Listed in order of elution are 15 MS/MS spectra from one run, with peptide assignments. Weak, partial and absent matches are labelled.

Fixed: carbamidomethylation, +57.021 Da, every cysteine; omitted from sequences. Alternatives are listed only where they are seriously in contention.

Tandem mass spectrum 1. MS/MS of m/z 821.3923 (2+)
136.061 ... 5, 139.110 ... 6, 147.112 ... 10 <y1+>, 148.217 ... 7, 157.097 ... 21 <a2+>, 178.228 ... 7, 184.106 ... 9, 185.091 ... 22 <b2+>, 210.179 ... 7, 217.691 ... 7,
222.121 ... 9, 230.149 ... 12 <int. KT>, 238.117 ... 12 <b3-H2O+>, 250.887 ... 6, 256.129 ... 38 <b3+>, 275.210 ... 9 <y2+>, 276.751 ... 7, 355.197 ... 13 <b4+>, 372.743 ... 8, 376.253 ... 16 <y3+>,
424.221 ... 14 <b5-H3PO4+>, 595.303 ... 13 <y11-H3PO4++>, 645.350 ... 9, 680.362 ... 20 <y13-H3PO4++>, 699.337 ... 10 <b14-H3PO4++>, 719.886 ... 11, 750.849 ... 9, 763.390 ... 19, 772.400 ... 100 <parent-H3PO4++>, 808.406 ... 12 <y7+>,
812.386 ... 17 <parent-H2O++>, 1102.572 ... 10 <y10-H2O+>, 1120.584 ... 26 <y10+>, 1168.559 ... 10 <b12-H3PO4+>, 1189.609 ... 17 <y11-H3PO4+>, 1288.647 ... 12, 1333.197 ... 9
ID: SPAVS[+79.9663]PSKTSEDTKK
Estimated confidence: 0.99
Molecular formula: C65H113N18O29P

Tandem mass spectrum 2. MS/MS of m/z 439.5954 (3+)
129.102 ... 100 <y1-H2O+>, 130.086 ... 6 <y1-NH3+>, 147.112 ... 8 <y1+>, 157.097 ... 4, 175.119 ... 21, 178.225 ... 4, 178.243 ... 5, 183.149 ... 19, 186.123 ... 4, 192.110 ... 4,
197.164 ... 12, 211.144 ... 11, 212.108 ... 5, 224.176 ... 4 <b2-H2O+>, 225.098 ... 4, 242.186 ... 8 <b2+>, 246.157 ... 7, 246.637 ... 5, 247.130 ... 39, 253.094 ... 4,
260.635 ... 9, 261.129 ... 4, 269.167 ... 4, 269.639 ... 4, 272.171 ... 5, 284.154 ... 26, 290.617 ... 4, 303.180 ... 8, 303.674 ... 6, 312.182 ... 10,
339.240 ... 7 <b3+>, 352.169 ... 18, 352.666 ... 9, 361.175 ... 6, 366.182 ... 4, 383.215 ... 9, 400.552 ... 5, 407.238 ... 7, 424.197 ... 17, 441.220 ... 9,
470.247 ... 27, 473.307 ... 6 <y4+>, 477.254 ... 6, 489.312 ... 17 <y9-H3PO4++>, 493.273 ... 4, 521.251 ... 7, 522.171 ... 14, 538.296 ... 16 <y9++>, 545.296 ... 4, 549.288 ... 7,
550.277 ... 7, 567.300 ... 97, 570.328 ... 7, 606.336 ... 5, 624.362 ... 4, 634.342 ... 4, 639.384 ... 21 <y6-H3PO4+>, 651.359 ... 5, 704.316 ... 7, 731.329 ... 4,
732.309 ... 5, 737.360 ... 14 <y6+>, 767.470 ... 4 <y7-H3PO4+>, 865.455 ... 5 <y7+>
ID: KIPLKPS[+79.9663]PTKK
Estimated confidence: 0.98
Molecular formula: C58H106N15O17P

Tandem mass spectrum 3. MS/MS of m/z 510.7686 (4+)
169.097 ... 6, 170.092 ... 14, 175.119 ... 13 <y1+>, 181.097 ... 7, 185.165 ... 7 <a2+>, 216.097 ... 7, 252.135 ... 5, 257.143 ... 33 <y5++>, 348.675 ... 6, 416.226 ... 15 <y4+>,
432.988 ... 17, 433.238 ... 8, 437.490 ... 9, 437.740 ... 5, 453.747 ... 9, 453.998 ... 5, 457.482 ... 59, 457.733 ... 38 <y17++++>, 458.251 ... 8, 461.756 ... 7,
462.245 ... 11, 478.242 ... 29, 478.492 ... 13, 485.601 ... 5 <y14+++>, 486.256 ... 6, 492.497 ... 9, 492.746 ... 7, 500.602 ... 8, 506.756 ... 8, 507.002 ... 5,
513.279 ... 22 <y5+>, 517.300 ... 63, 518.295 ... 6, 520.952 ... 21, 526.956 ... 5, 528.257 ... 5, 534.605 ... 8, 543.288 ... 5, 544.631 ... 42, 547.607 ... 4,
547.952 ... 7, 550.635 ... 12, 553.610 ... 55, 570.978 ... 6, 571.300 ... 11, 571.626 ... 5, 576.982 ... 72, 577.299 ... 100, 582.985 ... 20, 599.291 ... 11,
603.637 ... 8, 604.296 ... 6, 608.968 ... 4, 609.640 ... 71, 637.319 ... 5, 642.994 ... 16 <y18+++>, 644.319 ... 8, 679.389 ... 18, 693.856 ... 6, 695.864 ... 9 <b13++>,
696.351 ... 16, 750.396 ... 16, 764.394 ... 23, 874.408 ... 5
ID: LVEEDRIGRAHGGHPGSPR
Estimated confidence: 0.90
Molecular formula: C85H138N32O27

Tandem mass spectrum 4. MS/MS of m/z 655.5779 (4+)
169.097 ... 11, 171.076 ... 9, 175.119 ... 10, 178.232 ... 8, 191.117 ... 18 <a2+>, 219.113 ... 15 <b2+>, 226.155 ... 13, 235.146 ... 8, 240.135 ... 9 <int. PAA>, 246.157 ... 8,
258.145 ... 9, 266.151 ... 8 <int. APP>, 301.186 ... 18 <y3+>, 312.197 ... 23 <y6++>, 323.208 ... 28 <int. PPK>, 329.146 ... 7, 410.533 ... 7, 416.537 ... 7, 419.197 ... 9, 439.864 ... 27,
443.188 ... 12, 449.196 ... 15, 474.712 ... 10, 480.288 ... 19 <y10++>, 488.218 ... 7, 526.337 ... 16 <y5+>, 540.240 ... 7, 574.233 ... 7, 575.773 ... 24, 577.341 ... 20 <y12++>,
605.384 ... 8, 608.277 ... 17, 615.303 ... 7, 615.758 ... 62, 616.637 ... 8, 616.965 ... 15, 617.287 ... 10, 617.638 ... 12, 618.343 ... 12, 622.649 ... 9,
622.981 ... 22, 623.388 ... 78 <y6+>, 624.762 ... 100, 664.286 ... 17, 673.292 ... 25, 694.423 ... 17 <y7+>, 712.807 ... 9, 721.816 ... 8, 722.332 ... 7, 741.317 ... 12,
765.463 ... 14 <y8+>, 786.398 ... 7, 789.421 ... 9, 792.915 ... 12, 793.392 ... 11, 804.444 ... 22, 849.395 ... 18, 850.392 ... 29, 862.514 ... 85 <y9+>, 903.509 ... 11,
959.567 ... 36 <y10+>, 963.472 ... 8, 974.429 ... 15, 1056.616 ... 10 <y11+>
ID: FAPPAESGS[+79.9663]PSKETPPPPAAPPKPGK
Estimated confidence: 0.45
Other candidates: FAPPAESGSPSKET[+79.9663]PPPPAAPPKPGK, probability 0.20; FAPPAESGSPS[+79.9663]KETPPPPAAPPKPGK, probability 0.10; FAPPAES[+79.9663]GSPSKETPPPPAAPPKPGK, probability 0.10
The peaks do not settle the modification site.

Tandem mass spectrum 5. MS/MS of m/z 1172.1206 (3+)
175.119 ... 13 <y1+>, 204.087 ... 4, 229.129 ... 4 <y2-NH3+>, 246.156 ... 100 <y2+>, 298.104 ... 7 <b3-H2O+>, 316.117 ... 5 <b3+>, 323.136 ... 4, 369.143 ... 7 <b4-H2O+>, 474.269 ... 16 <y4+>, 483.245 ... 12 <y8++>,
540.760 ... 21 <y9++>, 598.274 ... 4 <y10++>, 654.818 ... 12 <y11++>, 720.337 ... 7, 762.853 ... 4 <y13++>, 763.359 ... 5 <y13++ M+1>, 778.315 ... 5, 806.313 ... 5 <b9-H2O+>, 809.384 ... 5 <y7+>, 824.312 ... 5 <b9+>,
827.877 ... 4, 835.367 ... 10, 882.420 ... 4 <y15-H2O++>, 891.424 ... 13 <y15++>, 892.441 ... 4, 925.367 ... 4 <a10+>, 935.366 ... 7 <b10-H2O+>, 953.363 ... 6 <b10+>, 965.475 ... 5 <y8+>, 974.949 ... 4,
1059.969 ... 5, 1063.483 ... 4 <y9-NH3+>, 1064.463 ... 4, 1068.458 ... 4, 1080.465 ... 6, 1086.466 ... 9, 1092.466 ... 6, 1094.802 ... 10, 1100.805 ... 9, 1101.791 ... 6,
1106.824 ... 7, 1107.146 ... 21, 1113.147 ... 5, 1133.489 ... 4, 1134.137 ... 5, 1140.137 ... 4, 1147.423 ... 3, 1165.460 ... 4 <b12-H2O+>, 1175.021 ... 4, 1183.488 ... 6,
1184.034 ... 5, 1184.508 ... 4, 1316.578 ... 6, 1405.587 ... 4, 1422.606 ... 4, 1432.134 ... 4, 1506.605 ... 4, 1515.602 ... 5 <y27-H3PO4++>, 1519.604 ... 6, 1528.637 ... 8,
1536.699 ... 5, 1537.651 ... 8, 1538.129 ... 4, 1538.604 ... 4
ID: EGEAAGGDHETES[+79.9663]TS[+79.9663]DKETDIDDRYGDLDAR
Estimated confidence: 0.20
Other candidates: EGEAAGGDHET[+79.9663]ES[+79.9663]TSDKETDIDDRYGDLDAR, probability 0.15; EGEAAGGDHETES[+79.9663]T[+79.9663]SDKETDIDDRYGDLDAR, probability 0.15; EGEAAGGDHET[+79.9663]ESTS[+79.9663]DKETDIDDRYGDLDAR, probability 0.15
The peaks do not settle the modification site.

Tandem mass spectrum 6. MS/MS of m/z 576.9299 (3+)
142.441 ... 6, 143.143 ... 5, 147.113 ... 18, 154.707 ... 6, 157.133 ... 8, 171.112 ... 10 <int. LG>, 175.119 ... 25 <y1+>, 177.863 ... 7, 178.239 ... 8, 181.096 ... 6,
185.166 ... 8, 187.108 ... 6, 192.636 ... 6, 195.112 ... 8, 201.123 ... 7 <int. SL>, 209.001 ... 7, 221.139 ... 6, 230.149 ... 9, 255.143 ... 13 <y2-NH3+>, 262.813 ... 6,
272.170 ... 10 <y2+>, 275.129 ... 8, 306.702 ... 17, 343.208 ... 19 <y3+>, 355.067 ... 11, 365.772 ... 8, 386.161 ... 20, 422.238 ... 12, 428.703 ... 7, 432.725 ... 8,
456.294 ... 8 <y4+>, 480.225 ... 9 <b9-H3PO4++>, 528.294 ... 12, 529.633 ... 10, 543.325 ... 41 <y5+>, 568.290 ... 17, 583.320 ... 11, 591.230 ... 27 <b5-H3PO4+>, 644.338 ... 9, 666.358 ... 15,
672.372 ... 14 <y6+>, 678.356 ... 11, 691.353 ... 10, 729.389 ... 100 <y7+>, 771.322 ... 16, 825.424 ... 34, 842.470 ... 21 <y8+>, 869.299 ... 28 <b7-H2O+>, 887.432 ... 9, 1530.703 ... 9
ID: TRS[+79.9663]PS[+79.9663]PTLGESLAPR
Estimated confidence: 0.75
Other candidates: T[+79.9663]RSPS[+79.9663]PTLGESLAPR, probability 0.10; T[+79.9663]RS[+79.9663]PSPTLGESLAPR, probability 0.10
The peaks do not settle the modification site.

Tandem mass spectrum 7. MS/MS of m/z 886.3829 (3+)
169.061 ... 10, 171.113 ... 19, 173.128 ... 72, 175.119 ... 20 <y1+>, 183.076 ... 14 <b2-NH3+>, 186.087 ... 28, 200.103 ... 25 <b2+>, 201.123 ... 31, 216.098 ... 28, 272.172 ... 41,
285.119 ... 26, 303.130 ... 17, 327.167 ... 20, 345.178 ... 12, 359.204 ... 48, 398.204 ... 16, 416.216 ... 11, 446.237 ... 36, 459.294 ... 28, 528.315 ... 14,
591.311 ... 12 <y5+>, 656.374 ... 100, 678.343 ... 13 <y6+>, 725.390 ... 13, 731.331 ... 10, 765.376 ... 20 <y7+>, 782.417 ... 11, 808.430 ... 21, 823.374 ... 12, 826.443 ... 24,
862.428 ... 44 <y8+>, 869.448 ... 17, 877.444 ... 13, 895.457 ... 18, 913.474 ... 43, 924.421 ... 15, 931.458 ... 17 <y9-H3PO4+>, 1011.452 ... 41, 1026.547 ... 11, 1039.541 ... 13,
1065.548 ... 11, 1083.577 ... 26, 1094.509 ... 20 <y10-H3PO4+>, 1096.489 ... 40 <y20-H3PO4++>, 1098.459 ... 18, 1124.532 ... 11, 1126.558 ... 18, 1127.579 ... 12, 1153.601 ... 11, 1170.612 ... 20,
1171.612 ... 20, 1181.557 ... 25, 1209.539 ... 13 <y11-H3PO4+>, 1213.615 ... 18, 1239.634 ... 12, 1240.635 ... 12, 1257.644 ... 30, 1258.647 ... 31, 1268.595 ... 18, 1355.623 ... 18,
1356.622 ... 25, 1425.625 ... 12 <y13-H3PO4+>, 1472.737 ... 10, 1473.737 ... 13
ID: AQPAPPELNSESEDYS[+79.9663]PSSSETVR
Estimated confidence: 0.90
Molecular formula: C107H166N29O48P

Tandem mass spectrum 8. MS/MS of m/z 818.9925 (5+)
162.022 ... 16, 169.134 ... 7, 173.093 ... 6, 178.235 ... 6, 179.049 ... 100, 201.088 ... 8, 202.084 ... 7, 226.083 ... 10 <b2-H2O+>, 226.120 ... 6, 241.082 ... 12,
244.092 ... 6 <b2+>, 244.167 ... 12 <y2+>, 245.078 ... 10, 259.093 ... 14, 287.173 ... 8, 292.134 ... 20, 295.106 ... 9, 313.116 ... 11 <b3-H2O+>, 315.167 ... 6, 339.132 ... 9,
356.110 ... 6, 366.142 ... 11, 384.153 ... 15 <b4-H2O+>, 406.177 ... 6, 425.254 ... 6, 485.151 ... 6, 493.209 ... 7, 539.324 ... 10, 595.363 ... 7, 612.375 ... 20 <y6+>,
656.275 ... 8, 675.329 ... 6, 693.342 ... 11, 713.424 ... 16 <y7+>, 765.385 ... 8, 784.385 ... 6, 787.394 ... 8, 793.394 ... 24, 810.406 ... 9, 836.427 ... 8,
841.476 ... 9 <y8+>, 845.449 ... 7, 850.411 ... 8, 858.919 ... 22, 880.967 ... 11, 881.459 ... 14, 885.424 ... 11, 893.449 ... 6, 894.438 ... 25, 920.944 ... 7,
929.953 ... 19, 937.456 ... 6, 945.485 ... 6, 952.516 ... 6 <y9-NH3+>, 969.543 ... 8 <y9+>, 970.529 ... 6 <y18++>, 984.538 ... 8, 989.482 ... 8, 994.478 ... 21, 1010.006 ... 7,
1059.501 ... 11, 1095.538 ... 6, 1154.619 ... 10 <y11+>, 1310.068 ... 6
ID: ENSAAPS[+79.9663]PGRPQSAS[+79.9663]PAKEEQKSETLVNAQQTPLGTPK
Estimated confidence: 0.30
Other candidates: ENSAAPS[+79.9663]PGRPQS[+79.9663]ASPAKEEQKSETLVNAQQTPLGTPK, probability 0.05
The peaks do not settle the modification site.

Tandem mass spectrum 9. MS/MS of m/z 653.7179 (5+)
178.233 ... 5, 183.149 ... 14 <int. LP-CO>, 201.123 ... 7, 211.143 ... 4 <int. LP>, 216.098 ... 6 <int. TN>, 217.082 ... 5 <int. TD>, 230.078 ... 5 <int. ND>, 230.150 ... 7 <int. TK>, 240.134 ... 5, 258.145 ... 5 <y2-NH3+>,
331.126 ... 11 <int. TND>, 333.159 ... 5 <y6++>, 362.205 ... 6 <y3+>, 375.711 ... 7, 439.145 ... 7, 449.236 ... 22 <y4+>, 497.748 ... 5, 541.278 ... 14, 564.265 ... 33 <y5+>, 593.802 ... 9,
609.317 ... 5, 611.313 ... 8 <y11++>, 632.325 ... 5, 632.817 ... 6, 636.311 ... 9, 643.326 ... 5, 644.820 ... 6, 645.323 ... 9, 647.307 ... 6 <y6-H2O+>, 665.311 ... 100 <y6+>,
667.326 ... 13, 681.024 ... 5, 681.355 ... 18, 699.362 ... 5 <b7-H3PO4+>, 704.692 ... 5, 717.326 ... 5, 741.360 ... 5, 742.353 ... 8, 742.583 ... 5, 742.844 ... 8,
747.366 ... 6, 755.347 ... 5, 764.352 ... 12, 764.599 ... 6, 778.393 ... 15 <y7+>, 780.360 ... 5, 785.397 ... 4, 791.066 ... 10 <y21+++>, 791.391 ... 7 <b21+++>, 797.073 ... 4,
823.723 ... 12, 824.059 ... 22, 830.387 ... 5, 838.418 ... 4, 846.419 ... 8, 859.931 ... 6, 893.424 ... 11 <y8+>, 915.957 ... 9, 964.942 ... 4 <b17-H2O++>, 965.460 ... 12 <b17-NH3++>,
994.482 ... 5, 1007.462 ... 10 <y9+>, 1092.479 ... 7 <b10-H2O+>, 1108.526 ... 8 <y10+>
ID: ETTKVGT[+79.9663]PTDIHSEKELPITNDITDSSQK
Estimated confidence: 0.55
Other candidates: ET[+79.9663]TKVGTPTDIHSEKELPITNDITDSSQK, probability 0.10; ETT[+79.9663]KVGTPTDIHSEKELPITNDITDSSQK, probability 0.10; ETTKVGTPTDIHS[+79.9663]EKELPITNDITDSSQK, probability 0.05
The peaks do not settle the modification site.

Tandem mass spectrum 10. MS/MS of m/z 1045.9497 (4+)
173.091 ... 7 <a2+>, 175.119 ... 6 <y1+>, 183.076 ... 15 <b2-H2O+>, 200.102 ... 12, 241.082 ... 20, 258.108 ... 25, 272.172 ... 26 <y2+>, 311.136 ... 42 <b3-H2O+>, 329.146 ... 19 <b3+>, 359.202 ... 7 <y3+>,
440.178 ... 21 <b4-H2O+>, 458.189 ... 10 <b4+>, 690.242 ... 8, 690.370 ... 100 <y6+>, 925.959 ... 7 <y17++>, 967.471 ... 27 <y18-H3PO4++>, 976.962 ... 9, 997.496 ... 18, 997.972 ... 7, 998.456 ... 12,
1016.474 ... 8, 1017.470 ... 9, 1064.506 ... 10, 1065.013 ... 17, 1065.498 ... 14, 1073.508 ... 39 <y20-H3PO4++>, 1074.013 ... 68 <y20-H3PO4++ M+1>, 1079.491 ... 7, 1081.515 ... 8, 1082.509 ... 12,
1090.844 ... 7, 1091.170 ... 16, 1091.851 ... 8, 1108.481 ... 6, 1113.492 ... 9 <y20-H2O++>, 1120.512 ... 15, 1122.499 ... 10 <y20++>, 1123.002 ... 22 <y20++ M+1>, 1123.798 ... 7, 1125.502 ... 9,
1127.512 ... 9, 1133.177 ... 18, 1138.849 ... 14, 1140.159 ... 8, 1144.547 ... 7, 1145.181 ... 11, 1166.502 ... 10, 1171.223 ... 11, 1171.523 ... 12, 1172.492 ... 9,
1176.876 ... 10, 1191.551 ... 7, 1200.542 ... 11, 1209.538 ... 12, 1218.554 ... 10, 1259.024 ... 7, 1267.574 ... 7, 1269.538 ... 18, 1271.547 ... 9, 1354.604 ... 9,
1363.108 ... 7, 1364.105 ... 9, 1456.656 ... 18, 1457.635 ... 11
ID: EAQELGS[+79.9663]PEDRLQDSSDPDT[+79.9663]GSEEEVSSRLSPPHSPR
Estimated confidence: 0.30
Other candidates: EAQELGS[+79.9663]PEDRLQDSSDPDTGSEEEVSSRLS[+79.9663]PPHSPR, probability 0.25; EAQELGS[+79.9663]PEDRLQDSSDPDTGS[+79.9663]EEEVSSRLSPPHSPR, probability 0.05; EAQELGS[+79.9663]PEDRLQDSSDPDTGSEEEVSS[+79.9663]RLSPPHSPR, probability 0.05
The peaks do not settle the modification site.

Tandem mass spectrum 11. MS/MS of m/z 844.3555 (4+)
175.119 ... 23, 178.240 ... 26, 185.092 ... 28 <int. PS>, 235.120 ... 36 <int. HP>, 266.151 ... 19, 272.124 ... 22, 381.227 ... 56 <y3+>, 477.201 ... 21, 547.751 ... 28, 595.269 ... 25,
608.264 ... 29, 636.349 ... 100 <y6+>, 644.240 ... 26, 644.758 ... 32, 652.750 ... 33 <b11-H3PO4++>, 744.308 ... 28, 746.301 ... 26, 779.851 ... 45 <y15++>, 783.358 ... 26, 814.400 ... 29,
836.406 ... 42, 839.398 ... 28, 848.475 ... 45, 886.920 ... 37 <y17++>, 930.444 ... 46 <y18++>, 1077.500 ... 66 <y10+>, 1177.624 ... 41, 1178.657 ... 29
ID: T[+79.9663]PS[+79.9663]ELHNDNFSLSTIAEGSHPNDDPSAPHK
Estimated confidence: 0.55
Other candidates: T[+79.9663]PSELHNDNFS[+79.9663]LSTIAEGSHPNDDPSAPHK, probability 0.25; TPS[+79.9663]ELHNDNFS[+79.9663]LSTIAEGSHPNDDPSAPHK, probability 0.05
The peaks do not settle the modification site.

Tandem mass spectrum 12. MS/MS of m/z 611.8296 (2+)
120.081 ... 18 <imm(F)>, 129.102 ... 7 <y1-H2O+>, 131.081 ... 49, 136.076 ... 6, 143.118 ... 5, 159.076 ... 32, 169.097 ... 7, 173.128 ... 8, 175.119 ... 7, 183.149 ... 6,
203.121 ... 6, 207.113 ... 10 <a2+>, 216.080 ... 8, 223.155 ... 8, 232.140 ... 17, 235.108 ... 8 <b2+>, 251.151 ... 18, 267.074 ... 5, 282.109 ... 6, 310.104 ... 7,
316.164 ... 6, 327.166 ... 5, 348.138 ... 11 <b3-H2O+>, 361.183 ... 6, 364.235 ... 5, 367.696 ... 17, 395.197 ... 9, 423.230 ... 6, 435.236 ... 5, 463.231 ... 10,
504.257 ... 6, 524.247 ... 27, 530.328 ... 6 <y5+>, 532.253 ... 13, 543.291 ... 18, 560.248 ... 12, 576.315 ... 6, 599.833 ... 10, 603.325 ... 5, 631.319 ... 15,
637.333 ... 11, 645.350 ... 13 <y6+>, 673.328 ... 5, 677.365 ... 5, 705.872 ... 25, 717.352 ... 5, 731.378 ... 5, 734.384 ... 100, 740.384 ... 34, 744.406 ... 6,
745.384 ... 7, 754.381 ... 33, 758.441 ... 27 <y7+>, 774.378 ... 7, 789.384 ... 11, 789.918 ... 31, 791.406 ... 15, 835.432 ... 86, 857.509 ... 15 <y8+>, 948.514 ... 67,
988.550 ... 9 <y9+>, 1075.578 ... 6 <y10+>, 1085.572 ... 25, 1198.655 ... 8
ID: FSMVIDNGIVK
Estimated confidence: 0.90
Molecular formula: C55H91N13O16S

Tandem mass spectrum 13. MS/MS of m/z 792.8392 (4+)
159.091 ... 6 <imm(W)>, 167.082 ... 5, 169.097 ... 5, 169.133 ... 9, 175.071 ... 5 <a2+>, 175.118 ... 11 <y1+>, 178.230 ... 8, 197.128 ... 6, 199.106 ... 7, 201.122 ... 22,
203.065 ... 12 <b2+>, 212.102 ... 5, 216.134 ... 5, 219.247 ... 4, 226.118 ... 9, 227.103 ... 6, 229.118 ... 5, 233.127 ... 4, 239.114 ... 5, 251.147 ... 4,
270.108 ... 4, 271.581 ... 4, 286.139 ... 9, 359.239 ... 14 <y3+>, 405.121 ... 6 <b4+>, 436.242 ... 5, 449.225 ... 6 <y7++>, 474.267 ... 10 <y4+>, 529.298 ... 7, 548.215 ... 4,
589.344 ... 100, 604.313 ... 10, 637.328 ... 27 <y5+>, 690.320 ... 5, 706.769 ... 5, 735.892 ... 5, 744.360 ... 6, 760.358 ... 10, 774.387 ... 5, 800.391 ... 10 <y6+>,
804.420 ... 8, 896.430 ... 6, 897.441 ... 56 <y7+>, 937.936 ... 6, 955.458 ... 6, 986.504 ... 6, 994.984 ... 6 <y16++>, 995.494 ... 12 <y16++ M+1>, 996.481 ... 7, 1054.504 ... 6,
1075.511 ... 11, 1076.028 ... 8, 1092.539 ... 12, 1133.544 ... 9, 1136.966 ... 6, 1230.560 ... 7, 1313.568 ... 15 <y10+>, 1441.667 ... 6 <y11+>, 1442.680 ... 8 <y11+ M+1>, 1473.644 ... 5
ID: SDDSKSS[+79.9663]S[+79.9663]PEPVTHLKWDDPYYDIAR
Estimated confidence: 0.30
Other candidates: SDDSKS[+79.9663]SS[+79.9663]PEPVTHLKWDDPYYDIAR, probability 0.30; SDDS[+79.9663]KSSS[+79.9663]PEPVTHLKWDDPYYDIAR, probability 0.10; SDDSKS[+79.9663]S[+79.9663]SPEPVTHLKWDDPYYDIAR, probability 0.05
The peaks do not settle the modification site.

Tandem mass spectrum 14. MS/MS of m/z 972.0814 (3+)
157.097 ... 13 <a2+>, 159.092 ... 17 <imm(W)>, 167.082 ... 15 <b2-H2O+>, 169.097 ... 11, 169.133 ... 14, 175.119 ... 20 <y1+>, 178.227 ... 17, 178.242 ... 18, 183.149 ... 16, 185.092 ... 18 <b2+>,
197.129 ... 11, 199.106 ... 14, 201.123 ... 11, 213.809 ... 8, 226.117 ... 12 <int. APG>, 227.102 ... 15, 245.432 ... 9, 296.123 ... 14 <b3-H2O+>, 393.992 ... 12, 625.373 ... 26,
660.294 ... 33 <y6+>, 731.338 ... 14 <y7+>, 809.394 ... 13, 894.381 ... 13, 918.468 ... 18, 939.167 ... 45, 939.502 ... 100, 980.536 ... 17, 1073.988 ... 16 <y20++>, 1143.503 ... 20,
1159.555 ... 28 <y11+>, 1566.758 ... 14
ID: SPESLSS[+79.9663]PAMEDLAMEWGGKAPGSEDR
Estimated confidence: 0.25
Other candidates: S[+79.9663]PESLSSPAMEDLAMEWGGKAPGSEDR, probability 0.20; SPESLS[+79.9663]SPAMEDLAMEWGGKAPGSEDR, probability 0.05; SPES[+79.9663]LSSPAMEDLAMEWGGKAPGSEDR, probability 0.05
The peaks do not settle the modification site.

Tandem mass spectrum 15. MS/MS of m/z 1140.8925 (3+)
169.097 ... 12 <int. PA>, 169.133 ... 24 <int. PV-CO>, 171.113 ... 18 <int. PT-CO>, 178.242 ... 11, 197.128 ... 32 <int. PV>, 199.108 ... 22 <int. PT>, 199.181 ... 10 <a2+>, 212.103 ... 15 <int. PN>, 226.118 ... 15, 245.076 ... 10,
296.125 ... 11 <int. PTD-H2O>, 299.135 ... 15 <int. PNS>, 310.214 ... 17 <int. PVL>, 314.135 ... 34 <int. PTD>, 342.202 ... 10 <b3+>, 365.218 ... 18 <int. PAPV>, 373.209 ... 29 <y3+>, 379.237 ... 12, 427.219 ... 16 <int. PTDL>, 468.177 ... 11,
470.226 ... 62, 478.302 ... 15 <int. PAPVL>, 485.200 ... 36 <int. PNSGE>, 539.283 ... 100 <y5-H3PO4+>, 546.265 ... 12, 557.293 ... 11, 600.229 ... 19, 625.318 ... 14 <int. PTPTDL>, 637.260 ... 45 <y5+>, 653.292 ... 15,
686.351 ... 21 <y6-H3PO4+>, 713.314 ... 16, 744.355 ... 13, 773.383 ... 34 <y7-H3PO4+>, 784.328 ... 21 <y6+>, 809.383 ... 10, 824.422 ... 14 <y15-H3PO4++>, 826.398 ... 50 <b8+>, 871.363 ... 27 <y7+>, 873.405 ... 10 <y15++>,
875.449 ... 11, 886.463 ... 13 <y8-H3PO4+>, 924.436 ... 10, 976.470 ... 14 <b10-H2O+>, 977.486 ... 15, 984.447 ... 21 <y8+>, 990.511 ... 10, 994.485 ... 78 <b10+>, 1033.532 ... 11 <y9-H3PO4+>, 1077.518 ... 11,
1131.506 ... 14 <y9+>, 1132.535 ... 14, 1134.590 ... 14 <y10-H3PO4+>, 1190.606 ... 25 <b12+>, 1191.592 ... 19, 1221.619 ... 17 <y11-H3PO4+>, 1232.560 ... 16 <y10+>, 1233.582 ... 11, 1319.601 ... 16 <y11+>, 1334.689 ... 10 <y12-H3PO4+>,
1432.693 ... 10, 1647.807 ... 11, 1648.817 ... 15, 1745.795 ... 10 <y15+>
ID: ILDPNSGEPAPVLSSPTPTDLSTFLSFPS[+79.9663]PEK
Estimated confidence: 0.90
Molecular formula: C151H235N34O54P

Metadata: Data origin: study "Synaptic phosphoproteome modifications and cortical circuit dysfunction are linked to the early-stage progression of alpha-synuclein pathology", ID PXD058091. Sample: Mus musculus. The digest was prepared with trypsin. MS instrument: Orbitrap Fusion Lumos | fragmentation: HCD.